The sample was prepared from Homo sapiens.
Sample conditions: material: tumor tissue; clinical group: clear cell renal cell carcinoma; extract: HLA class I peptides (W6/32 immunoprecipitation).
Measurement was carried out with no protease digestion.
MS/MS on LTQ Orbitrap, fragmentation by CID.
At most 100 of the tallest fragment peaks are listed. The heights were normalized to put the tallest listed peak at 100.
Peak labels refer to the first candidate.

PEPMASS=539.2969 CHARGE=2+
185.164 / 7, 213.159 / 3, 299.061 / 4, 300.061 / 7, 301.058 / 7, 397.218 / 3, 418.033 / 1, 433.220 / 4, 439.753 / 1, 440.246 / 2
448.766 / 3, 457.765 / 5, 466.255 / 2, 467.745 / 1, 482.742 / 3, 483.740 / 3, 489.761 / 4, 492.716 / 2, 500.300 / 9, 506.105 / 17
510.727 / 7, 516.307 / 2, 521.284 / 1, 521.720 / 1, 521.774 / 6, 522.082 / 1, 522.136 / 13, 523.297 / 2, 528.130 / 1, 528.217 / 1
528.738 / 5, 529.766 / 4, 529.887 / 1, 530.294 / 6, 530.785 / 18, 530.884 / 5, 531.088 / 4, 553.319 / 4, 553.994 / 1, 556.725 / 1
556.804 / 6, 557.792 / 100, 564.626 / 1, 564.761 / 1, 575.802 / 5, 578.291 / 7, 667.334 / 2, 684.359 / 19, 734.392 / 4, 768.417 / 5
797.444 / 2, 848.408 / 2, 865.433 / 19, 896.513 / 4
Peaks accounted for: {"y5+": 578.291, "y6+": 734.392, "y7+": 865.433, "y7++": 433.220, "y8++": 489.761, "b2+": 213.159, "b4+": 500.300, "b7+": 768.417, "b8+": 896.513, "y7-NH3+": 848.408, "b8-H2O++": 439.753, "b8-NH3++": 440.246, "a2+": 185.164, "precursor-H2O++": 530.294, "precursor-NH3++": 530.785, "int. PGNK": 397.218}
Call: VIMRPGNKY - 99%
Calculated mass: 1076.5801 Da | Precursor mass error: -0.8 ppm | Matched intensity: 28% | Cleavages seen: 6 of 8 | Organism: Homo sapiens | Observed mass: 1076.579 Da | Order not fixed by the main ion series: P5-N7